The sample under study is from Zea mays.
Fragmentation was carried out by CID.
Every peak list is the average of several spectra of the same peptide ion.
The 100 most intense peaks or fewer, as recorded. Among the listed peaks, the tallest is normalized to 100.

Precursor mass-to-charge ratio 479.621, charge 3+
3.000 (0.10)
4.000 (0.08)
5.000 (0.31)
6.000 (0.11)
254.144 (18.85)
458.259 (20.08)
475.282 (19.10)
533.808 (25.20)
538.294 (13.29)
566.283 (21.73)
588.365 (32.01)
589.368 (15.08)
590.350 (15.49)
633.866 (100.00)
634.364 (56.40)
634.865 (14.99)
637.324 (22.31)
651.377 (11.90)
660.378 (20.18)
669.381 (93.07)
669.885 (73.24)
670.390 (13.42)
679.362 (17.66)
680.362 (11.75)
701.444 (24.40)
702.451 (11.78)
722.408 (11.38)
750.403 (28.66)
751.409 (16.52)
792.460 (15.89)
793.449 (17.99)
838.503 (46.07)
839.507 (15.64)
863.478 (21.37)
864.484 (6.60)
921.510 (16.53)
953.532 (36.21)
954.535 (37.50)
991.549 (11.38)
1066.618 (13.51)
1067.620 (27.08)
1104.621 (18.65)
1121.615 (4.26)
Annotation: y4 at 475.282, y5 +I at 588.365, y6 +L at 701.444, y7 +H at 838.503, y8 +D at 953.532, y9 +L at 1066.618, y9²⁺ at 533.808, y10²⁺ +L at 590.350, y11²⁺ +S at 633.866, y12²⁺ +A at 669.381, y4-NH3 at 458.259, y12-H2O²⁺ at 660.378, y5 13C at 589.368, y11²⁺ 13C at 634.364, y11²⁺ 13C2 at 634.865, y12²⁺ 13C at 669.885, y12²⁺ 13C2 at 670.390, y6 13C at 702.451, y7 13C at 839.507, y8 13C at 954.535
First choice: VASLLDHLIQLSK
Posterior probability: 99%
Chemical formula: C65H113N17O19
Calculated monoisotopic mass: 1435.8399 Da
Cleavages seen: 9 of 12
Stretches of unproven order: Q10-K13